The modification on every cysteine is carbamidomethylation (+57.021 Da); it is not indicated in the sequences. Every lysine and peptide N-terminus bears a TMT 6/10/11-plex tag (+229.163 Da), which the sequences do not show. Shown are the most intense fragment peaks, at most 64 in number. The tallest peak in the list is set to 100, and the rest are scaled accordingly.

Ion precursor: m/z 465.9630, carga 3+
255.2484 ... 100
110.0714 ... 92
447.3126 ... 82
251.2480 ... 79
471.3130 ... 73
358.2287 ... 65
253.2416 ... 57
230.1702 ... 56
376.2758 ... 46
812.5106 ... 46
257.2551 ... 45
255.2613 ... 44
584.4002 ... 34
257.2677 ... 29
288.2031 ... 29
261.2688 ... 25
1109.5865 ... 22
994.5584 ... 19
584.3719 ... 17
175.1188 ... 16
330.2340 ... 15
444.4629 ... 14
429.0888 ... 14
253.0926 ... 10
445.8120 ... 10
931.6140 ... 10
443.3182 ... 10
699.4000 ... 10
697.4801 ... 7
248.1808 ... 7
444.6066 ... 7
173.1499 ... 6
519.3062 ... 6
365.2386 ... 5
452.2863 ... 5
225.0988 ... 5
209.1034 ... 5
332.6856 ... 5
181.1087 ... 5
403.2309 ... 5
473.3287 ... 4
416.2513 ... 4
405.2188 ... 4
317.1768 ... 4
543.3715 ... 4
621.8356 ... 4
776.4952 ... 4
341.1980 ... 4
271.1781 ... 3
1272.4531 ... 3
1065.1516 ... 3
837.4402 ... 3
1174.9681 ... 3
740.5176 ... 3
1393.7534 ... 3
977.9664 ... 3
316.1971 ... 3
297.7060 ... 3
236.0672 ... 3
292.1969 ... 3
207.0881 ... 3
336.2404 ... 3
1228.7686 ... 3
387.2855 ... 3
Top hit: QLLLDHAK
Certainty: 99%
Mods: only the fixed ones | Elemental formula: C58[13C]8H112N14[15N]2O16 | Calculated mass: 1394.8651 Da | Matched intensity: 48% | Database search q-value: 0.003 | Protein match: enoyl-CoA hydratase (A0A3Q2EJ81) | Taxon: Cyprinodon variegatus | Stretches of unproven order: none
Marked peaks:
110.07  immonium H
181.11  int HA-CO
209.10  int HA
225.10  int DH-CO
230.17  cleaved tag
253.09  int DH
330.23  a1
341.20  y4-H2O^2
358.23  b1
376.28  y1
443.32  a2
447.31  y2
471.31  b2
584.37  y3
584.40  b3
697.48  b4
699.40  y4
812.51  b5

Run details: Taxon: Cyprinodon variegatus. The sample: run type: fraction series; material: liver; sex: male; TMT mix: 5 ethinyl estradiol 100 ng/L pools and 5 solvent control (DMSO) pools; time: 7 days exposure. The peptides result from digestion with trypsin. The instrument in this experiment was LTQ Orbitrap Elite.